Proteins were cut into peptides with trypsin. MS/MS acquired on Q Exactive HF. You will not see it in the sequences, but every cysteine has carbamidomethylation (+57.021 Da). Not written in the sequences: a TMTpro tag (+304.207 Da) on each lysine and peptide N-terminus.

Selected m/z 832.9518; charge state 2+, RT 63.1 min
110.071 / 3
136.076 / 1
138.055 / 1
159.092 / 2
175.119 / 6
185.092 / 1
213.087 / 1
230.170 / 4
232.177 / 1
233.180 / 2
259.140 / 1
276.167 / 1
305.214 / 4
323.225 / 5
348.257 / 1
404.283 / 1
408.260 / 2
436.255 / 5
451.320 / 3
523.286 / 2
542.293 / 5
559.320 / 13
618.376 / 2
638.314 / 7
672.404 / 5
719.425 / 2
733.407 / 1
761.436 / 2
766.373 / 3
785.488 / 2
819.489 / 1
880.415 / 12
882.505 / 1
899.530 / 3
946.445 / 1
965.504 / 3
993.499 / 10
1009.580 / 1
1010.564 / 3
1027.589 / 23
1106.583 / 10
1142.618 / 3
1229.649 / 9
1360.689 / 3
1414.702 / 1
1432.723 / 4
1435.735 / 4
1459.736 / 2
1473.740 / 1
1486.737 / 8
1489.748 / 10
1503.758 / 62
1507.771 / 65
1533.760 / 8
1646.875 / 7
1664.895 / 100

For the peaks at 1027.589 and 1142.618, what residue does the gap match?
The interval measures 115.029 and matches aspartate (D), residue mass 115.027.

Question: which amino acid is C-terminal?
R, that is, arginine.

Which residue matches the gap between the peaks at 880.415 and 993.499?
The separation is 113.084, consistent with leucine or isoleucine (L/I) at residue mass 113.084.

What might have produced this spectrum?
MSDQNIIPSVTR (99%)

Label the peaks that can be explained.
1664.90: prec, 1027.59: y9, 559.32: y5, 880.42: b5, 993.50: b6, 1106.58: b7, 1229.65: y11, 638.31: b3, 175.12: y1, 436.26: b1, 542.29: y5-NH3, 672.40: y6, 305.21: tag ion, 766.37: b4, 899.53: y8, 1010.56: y9-NH3, 965.50: a6, 1142.62: y10, 785.49: y7, 523.29: b2, 408.26: a1, 1009.58: y9-H2O, 882.51: y8-NH3, 276.17: y2, 259.14: y2-NH3